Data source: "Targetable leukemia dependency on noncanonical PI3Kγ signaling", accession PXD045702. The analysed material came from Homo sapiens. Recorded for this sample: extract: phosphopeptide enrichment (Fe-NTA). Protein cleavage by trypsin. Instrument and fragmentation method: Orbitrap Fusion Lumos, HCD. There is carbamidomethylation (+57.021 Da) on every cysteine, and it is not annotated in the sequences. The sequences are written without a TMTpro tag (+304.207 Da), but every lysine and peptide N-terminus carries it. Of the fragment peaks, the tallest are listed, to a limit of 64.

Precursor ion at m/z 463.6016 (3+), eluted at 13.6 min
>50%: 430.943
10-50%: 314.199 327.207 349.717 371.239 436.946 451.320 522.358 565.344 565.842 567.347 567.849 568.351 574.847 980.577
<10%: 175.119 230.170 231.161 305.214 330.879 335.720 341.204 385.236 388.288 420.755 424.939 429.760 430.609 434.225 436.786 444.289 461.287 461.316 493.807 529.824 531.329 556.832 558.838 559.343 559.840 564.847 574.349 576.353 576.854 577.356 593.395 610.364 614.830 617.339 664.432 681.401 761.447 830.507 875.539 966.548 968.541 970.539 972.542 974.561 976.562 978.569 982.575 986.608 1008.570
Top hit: RPS[+79.9663]AAAK (prob. 99%)
Modifications: phosphorylation on S3
Theoretical neutral mass: 1387.7834 Da
Error: -0.3 ppm
Explained intensity: 32%
Source protein: Integrator complex subunit 1 (INTS1, Q8N201)
Location: 11-17
Taxon: Homo sapiens
Measured neutral mass: 1387.783 Da
Peak labels: b1++ at 231.161 | whole tag at 305.214 | b3-H3PO4++ at 314.199 | b4-H3PO4++ at 349.717 | b5-H3PO4++ at 385.236 | b6-H3PO4++ at 420.755 | parent-H3PO4+++ at 430.943 | b5++ at 434.225 | y1 at 451.320 | b1 at 461.316 | y2 at 522.358 | y3 at 593.395 | y4 at 664.432 | y6-H3PO4 at 830.507